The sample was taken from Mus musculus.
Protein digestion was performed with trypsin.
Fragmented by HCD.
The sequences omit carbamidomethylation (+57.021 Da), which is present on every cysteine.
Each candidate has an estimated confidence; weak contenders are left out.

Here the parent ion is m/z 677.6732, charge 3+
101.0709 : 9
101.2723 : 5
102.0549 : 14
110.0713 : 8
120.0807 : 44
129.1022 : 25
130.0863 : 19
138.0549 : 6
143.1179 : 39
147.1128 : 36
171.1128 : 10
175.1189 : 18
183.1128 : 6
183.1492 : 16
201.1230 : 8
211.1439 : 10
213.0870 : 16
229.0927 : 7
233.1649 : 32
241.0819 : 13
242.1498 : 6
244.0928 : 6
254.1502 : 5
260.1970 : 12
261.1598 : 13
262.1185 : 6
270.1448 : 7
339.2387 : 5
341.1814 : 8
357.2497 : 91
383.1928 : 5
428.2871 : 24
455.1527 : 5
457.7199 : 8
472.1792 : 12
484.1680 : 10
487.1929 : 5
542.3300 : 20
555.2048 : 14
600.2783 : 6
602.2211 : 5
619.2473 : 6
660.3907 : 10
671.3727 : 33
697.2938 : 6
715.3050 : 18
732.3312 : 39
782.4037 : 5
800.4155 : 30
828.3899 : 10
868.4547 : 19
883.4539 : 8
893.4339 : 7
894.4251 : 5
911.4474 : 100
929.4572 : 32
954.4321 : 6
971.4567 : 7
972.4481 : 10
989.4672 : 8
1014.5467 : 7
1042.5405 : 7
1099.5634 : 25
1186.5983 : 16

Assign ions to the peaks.
911.4474 (y8-H2O), 357.2497 (y3), 120.0807 (immonium F), 732.3312 (b7), 143.1179 (internal-GI-CO), 147.1128 (y1), 671.3727 (y6), 929.4572 (y8), 233.1649 (a2), 800.4155 (y7), 1099.5634 (y10), 129.1022 (y1-H2O), 428.2871 (y4), 542.3300 (y5), 130.0863 (y1-NH3), 715.3050 (b7-NH3), 183.1492 (internal-PL-CO), 1186.5983 (y11), 102.0549 (immonium E), 261.1598 (b2), 260.1970 (y2), 211.1439 (internal-PL), 828.3899 (b8-NH3), 972.4481 (b10-NH3), 171.1128 (internal-GI), 201.1230 (internal-LS), 989.4672 (b10), 229.0927 (internal-NN), 1042.5405 (y9), 971.4567 (b10-H2O), 600.2783 (b6-NH3), 262.1185 (internal-FN), 183.1128 (internal-LS-H2O), 244.0928 (internal-EN), 339.2387 (y3-H2O), 782.4037 (y7-H2O)

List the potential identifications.
- IFNNGADLSGIT[+27.9949]EENAPLK, probability 0.90

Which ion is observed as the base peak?
The ion y8-H2O accounts for m/z 911.4474: the last 8 residues (TEENAPLK), charge 1+ after loss of water.

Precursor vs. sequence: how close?
The calculated m/z is 677.6725, so the error is +1.0 ppm.

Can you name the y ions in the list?
y1, y2, y3, y4, y5, y6, y7, y8, y9, y10 and y11.

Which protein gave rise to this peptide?
Alpha-1-antitrypsin 1-1 (Serpina1a, P07758), residues 329 to 347 (other genes whose proteins hold it: 3).